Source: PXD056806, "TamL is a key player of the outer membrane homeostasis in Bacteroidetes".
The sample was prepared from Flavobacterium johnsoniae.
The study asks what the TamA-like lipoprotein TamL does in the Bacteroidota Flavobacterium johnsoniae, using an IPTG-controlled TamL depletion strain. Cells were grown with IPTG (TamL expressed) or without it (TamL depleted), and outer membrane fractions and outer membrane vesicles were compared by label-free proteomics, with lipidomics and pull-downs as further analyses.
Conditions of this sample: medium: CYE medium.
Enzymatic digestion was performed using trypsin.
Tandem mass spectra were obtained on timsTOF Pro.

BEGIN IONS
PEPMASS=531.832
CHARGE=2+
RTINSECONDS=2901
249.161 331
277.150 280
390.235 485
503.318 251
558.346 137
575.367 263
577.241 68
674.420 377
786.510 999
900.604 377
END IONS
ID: YLLVALKDK - fairly confident, 90%
Molecular formula: C51H87N11O13
Monoisotopic mass: 1061.6485 Da
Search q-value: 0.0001
Measured neutral mass: 1061.649 Da
Stretches of unproven order: Y1-L2, V4-A5, L6-K9
Peak identities: a2 = 249.161; b2 = 277.150; b3 = 390.235; y4 = 503.318; y7 = 786.510